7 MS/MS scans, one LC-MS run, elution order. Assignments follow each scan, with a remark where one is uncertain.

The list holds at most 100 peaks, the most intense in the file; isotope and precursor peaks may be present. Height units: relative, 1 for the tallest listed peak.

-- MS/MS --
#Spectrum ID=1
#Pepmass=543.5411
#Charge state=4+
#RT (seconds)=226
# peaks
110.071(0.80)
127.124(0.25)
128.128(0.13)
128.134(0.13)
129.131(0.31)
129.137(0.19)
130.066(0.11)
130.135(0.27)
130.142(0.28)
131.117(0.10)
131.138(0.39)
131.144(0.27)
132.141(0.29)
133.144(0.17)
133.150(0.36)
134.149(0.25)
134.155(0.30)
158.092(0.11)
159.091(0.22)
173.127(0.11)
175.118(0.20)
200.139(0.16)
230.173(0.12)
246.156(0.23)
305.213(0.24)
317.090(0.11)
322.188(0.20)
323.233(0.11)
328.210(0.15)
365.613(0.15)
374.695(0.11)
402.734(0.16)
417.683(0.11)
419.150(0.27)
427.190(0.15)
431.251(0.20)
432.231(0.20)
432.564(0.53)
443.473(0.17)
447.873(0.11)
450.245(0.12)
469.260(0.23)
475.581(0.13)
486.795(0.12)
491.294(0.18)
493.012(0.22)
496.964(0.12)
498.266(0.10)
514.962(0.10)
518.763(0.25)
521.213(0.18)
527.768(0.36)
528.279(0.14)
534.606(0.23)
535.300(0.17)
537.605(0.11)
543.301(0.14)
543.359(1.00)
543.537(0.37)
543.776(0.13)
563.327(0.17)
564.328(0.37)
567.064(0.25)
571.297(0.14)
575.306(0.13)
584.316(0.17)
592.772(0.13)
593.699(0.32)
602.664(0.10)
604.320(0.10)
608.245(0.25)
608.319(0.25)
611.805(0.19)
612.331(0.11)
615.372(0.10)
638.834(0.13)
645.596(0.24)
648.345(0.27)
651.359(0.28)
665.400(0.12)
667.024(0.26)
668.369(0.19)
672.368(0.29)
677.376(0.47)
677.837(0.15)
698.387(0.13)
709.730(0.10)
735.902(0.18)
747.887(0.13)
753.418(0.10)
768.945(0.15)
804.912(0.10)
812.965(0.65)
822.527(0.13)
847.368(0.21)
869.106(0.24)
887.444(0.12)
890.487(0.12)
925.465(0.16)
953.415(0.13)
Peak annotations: 175.118 is y1 +R, 322.188 is y2 +F, 450.245 is y3 +Q, 563.327 is y4 +I, 677.376 is y5 +N, 527.768 is b6^2, 584.316 is b7^2 +L, 648.345 is b8^2 +Q, 432.564 is b8^3, 747.887 is b10^2 +QA, 804.912 is b11^2 +N, 925.465 is b13^2 +IQ, 158.092 is y1-NH3, 432.231 is y3-H2O, 518.763 is b6-H2O^2, 575.306 is b7-H2O^2, 665.400 is a3, 543.537 is precursor^4, 110.071 is imm H, 159.091 is imm W, 305.213 is intact tag, 127.124 is reporter, 128.128 is reporter, 128.134 is reporter, 129.131 is reporter, 129.137 is reporter, 130.135 is reporter, 130.142 is reporter, 131.138 is reporter, 131.144 is reporter, 132.141 is reporter, 133.144 is reporter, 133.150 is reporter, 134.149 is reporter, 134.155 is reporter
Best hit: [TMTpro]-TTWSHHLQQANIQFR
Confidence in the match: almost certain

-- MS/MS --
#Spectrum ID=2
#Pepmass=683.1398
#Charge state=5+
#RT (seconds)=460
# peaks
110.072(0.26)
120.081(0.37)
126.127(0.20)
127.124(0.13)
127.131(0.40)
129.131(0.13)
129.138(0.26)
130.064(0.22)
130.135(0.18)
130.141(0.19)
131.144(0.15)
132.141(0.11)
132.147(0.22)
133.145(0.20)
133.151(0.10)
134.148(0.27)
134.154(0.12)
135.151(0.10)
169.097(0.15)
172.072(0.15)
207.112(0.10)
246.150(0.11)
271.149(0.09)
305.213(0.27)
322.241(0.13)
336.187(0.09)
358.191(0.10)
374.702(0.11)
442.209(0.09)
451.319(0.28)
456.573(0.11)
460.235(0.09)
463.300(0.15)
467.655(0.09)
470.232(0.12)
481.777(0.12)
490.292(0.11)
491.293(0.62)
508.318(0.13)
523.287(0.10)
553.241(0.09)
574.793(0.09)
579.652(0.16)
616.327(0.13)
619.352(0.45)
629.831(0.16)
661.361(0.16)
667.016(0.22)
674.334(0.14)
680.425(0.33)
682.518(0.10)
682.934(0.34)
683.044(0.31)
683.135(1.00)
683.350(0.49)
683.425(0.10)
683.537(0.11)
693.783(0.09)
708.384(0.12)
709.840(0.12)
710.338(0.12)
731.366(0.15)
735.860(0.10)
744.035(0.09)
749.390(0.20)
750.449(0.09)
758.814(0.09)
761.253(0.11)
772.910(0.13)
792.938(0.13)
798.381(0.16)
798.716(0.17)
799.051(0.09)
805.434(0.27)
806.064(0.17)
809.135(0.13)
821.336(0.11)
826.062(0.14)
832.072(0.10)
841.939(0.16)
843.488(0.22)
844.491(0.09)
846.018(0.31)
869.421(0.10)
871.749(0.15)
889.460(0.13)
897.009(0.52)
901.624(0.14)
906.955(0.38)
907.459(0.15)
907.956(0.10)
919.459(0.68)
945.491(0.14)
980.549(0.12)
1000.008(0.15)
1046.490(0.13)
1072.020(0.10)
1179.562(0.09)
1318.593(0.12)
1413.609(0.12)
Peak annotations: 451.319 is y1 +K[TMTpro], 680.425 is y3 +TQ, 843.488 is y4 +Y, 980.549 is y5 +H, 616.327 is y7^2 +HN, 708.384 is y9^2 +AL, 772.910 is y10^2 +E, 906.955 is y12^2 +MH, 1000.008 is y14^2 +SV, 667.016 is y14^3, 798.381 is y17^3 +FSC[Carbamidomethyl], 869.421 is y19^3 +NV, 491.293 is b1 +[TMTpro]-W, 619.352 is b2 +Q, 919.459 is b5 +EGN, 731.366 is b3-NH3, 463.300 is a1, 682.934 is precursor^5, 110.072 is imm H, 120.081 is imm F, 305.213 is intact tag, 126.127 is reporter, 127.124 is reporter, 127.131 is reporter, 129.131 is reporter, 129.138 is reporter, 130.135 is reporter, 130.141 is reporter, 131.144 is reporter, 132.141 is reporter, 132.147 is reporter, 133.145 is reporter, 133.151 is reporter, 134.148 is reporter, 134.154 is reporter, 135.151 is reporter, 683.135 is precursor^5 isotope, 798.716 is y17^3 isotope, 799.051 is y17^3 2nd isotope, 844.491 is y4 isotope, 907.459 is y12^2 isotope, 907.956 is y12^2 2nd isotope
Best hit: [TMTpro]-WQEGNVFSC[Carbamidomethyl]SVMHEALHNHYTQK[TMTpro] selected as M+1
Confidence in the match: almost certain

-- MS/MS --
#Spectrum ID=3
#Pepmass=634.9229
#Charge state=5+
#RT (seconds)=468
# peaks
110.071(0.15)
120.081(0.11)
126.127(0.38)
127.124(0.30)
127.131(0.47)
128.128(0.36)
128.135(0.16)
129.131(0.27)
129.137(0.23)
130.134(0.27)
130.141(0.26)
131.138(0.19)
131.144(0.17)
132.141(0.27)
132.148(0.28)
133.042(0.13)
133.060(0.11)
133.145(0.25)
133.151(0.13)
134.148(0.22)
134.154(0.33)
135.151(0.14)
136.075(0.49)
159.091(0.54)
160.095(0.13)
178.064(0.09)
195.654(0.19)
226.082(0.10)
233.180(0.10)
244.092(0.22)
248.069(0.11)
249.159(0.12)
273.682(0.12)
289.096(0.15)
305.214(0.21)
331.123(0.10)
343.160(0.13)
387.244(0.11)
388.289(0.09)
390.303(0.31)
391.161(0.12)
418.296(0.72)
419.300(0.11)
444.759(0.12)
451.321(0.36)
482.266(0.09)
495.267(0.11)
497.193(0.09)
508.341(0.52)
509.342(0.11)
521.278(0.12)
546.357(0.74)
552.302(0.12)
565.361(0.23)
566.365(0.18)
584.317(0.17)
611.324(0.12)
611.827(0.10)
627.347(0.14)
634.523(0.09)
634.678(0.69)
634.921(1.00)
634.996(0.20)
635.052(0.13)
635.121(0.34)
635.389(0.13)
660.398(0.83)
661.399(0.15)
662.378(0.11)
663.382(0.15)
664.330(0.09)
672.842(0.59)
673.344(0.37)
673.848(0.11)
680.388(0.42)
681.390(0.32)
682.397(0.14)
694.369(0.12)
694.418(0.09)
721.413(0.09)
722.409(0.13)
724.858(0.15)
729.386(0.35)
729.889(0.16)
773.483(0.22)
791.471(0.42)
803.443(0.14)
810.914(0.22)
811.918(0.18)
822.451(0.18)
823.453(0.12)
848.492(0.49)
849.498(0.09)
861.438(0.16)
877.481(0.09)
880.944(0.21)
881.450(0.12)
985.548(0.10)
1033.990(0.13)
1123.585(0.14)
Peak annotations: 451.321 is y1 +K[TMTpro], 508.341 is y2 +G, 694.418 is y3 +W, 791.471 is y4 +P, 848.492 is y5 +G, 985.548 is y6 +H, 672.842 is y9^2 +C[Carbamidomethyl]QA, 729.386 is y10^2 +I, 810.914 is y11^2 +Y, 861.438 is y12^2 +T, 1033.990 is y15^2 +C[Carbamidomethyl]QG, 418.296 is b1 +[TMTpro]-I, 546.357 is b2 +Q, 660.398 is b3 +N, 773.483 is b4 +L, 584.317 is y8-NH3^2, 664.330 is y9-NH3^2, 880.944 is y13-H2O^2, 390.303 is a1, 244.092 is int DQ, 248.069 is int SC[Carbamidomethyl], 289.096 is int C[Carbamidomethyl]Q, 331.123 is int DQS, 343.160 is int NLD, 497.193 is int C[Carbamidomethyl]QAH, 110.071 is imm H, 133.042 is imm C(cam), 136.075 is imm Y, 159.091 is imm W, 305.214 is intact tag, 126.127 is reporter, 127.124 is reporter, 127.131 is reporter, 128.128 is reporter, 128.135 is reporter, 129.131 is reporter, 129.137 is reporter, 130.134 is reporter, 130.141 is reporter, 131.138 is reporter, 131.144 is reporter, 132.141 is reporter, 132.148 is reporter, 133.145 is reporter, 133.151 is reporter, 134.148 is reporter, 134.154 is reporter, 135.151 is reporter, 160.095 is imm W isotope, 419.300 is b1 isotope, 509.342 is y2 isotope, 661.399 is b3 isotope, 673.344 is y9^2 isotope, 673.848 is y9^2 2nd isotope, 729.889 is y10^2 isotope, 849.498 is y5 isotope, 881.450 is y13-H2O^2 isotope
Best hit: [TMTpro]-IQNLDQSC[Carbamidomethyl]QGTYIC[Carbamidomethyl]QAHGPWGK[TMTpro] selected as M+1
Confidence in the match: almost certain

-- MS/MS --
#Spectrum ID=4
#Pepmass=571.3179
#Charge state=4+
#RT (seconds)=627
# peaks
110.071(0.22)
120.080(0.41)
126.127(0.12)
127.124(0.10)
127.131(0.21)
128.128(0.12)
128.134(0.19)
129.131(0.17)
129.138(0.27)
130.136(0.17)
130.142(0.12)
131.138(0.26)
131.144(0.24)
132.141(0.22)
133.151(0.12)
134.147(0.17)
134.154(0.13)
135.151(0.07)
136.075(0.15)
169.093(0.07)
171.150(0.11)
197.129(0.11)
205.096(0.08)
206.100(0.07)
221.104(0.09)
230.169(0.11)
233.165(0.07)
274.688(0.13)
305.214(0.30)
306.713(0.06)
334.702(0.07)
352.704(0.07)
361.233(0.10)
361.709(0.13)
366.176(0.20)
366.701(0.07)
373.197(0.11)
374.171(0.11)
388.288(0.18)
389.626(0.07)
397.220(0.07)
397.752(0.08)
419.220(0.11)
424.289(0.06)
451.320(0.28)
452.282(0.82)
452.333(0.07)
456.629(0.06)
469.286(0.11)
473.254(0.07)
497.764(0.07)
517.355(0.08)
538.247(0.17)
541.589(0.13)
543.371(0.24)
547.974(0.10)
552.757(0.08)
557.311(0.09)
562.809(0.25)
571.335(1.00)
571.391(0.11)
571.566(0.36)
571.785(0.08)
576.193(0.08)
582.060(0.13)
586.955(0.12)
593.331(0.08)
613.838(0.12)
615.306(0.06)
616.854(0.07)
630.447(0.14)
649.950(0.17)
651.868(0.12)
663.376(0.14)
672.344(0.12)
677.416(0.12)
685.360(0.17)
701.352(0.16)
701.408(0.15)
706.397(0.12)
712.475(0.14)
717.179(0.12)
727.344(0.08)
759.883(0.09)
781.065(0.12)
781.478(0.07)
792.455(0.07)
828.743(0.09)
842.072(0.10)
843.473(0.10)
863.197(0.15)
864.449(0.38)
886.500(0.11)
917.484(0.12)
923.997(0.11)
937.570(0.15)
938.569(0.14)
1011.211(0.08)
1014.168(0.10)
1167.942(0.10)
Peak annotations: 451.320 is y1 +K[TMTpro], 937.570 is y5, 469.286 is y5^2, 651.868 is y8^2 +VEH, 701.408 is y9^2 +V, 452.282 is b1 +[TMTpro]-F, 663.376 is b3 +PN, 593.331 is y7-H2O^2, 424.289 is a1, 366.176 is int VEH, 374.171 is int PEF, 110.071 is imm H, 120.080 is imm F, 305.214 is intact tag, 126.127 is reporter, 127.124 is reporter, 127.131 is reporter, 128.128 is reporter, 128.134 is reporter, 129.131 is reporter, 129.138 is reporter, 130.136 is reporter, 130.142 is reporter, 131.138 is reporter, 131.144 is reporter, 132.141 is reporter, 133.151 is reporter, 134.147 is reporter, 134.154 is reporter, 135.151 is reporter, 938.569 is y5 isotope
Best hit: [TMTpro]-FPNSMVVEHPEFLK[TMTpro]
Confidence in the match: more likely than not

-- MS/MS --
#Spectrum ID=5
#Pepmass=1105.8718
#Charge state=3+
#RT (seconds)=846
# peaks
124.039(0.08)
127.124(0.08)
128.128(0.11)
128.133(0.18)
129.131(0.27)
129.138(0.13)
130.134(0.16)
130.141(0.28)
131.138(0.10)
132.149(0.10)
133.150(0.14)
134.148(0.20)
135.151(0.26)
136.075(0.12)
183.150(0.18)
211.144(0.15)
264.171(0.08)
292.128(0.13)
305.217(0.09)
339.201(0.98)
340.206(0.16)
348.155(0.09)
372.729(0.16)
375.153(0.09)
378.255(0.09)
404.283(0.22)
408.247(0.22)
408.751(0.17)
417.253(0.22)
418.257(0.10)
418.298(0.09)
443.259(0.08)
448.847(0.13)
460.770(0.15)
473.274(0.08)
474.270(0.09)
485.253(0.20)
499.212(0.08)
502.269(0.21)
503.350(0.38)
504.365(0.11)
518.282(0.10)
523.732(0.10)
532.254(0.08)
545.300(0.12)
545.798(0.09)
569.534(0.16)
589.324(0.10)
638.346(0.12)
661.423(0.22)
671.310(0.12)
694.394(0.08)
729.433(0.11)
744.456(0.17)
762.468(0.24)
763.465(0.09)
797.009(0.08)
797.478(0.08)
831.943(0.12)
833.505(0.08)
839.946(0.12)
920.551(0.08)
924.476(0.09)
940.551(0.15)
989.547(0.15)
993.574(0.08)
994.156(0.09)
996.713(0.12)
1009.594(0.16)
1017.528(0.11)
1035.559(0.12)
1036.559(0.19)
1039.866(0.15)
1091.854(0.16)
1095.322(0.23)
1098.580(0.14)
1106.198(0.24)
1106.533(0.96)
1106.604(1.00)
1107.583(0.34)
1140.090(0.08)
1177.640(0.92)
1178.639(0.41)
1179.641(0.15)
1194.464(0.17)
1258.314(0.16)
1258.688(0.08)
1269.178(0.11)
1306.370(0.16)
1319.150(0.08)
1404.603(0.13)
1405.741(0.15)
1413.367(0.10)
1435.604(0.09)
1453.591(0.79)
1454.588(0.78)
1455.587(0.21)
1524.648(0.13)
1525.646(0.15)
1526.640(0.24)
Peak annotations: 485.253 is y3 +YFR, 671.310 is y5 +GE, 1453.591 is y12, 1524.648 is y13 +A, 404.283 is b1 +[TMTpro]-V, 503.350 is b2 +V, 661.423 is b4 +SA, 762.468 is b5 +T, 833.505 is b6 +A, 920.551 is b7 +S, 1035.559 is b8 +D, 1177.640 is b10 +AA, 1435.604 is y12-H2O, 744.456 is b5-H2O, 339.201 is int PLQ, 348.155 is int PYS, 375.153 is int TASD, 502.269 is int PLQY, 136.075 is imm Y, 305.217 is intact tag, 127.124 is reporter, 128.128 is reporter, 128.133 is reporter, 129.131 is reporter, 129.138 is reporter, 130.134 is reporter, 130.141 is reporter, 131.138 is reporter, 132.149 is reporter, 133.150 is reporter, 134.148 is reporter, 135.151 is reporter, 340.206 is int PLQ isotope, 763.465 is b5 isotope, 1178.639 is b10 isotope, 1179.641 is b10 2nd isotope, 1454.588 is y12 isotope, 1455.587 is y12 2nd isotope, 1525.646 is y13 isotope, 1526.640 is y13 2nd isotope
Best hit: [TMTpro]-VVSATASDAAPLQYLAPYSGC[Carbamidomethyl]SMGEYFR
Confidence in the match: highly likely

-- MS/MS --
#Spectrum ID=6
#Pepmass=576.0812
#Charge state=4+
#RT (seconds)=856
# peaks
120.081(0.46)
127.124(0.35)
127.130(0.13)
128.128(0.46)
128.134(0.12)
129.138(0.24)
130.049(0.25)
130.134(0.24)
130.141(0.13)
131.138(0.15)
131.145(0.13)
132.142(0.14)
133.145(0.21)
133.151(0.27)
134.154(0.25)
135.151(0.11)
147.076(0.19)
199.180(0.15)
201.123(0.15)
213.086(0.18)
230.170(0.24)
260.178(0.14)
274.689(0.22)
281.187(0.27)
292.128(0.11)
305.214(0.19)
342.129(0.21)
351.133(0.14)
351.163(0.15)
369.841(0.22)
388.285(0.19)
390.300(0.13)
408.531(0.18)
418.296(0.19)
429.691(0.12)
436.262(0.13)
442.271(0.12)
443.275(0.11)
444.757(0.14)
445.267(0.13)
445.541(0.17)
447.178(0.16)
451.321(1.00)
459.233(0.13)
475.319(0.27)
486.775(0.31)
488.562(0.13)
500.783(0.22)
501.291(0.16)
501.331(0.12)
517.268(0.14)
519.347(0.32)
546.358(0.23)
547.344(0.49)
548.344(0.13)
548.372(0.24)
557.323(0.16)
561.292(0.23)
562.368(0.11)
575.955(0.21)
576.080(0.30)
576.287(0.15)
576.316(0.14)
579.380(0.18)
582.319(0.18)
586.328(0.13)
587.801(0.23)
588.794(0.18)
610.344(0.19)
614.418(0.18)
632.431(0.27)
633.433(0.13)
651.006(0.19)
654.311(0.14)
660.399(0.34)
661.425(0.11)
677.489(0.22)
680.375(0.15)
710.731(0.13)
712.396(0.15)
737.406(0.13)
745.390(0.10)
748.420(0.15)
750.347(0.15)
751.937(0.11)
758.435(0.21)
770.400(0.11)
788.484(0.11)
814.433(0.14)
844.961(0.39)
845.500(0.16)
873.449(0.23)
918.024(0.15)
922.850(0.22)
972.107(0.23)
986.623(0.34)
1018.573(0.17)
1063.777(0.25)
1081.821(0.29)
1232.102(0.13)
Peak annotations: 451.321 is y1 +K[TMTpro], 579.380 is y2 +Q, 547.344 is b2 +[TMTpro]-EL, 788.484 is b4 +LQ, 1018.573 is b6 +TE, 748.420 is y4-NH3, 519.347 is a2, 632.431 is a3, 120.081 is imm F, 305.214 is intact tag, 127.124 is reporter, 127.130 is reporter, 128.128 is reporter, 128.134 is reporter, 129.138 is reporter, 130.134 is reporter, 130.141 is reporter, 131.138 is reporter, 131.145 is reporter, 132.142 is reporter, 133.145 is reporter, 133.151 is reporter, 134.154 is reporter, 135.151 is reporter, 548.344 is b2 isotope, 633.433 is a3 isotope
Best hit: [TMTpro]-ELLQTELSGFLDAQK[TMTpro] selected as M+1
Confidence in the match: more likely than not

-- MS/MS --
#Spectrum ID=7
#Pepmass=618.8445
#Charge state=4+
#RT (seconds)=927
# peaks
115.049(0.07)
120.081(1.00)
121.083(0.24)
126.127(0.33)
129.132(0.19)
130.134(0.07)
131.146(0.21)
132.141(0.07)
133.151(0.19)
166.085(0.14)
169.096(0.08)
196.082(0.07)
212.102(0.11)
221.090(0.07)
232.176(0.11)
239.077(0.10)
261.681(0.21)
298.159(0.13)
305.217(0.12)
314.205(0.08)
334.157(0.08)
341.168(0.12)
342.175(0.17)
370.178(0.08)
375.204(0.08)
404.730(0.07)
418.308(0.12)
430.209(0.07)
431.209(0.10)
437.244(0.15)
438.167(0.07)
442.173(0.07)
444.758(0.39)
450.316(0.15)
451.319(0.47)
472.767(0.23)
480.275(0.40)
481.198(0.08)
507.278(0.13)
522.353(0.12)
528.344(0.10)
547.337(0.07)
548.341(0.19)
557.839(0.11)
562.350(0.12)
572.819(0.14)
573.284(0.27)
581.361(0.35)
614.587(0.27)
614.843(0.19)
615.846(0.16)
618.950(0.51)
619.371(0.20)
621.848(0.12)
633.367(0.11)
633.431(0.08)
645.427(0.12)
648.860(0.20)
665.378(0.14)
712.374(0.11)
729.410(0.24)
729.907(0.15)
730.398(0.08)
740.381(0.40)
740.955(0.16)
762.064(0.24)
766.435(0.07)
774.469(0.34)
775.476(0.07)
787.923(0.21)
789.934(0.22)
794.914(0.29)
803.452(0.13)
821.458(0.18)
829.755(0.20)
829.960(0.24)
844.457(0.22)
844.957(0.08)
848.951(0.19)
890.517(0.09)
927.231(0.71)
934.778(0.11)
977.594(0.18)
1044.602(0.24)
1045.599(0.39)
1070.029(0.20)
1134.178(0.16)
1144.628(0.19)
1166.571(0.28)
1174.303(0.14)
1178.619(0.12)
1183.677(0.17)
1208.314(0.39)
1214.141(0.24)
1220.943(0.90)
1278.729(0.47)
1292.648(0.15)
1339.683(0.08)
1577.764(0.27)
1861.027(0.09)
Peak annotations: 451.319 is y1 +K[TMTpro], 522.353 is y2 +A, 261.681 is y2^2, 621.848 is y8^2, 581.361 is b2 +[TMTpro]-YI, 977.594 is b6, 557.839 is b7^2 +H, 729.410 is b10^2 +DVE, 794.914 is b11^2 +M, 844.457 is b12^2 +V, 619.371 is y3-H2O, 766.435 is y4-H2O, 1339.683 is y9-H2O, 120.081 is imm F, 126.127 is reporter, 129.132 is reporter, 130.134 is reporter, 131.146 is reporter, 132.141 is reporter, 133.151 is reporter, 121.083 is imm F isotope, 729.907 is b10^2 isotope, 844.957 is b12^2 isotope
Best hit: [TMTpro]-YIPSVLHDVEMVFDAK[TMTpro] selected as M+1
Confidence in the match: almost certain

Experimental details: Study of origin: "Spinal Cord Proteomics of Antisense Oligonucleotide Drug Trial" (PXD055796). The sample analysed here came from Homo sapiens. The sample was digested using trypsin. Precursors were fragmented using HCD; instrument: Orbitrap Astral.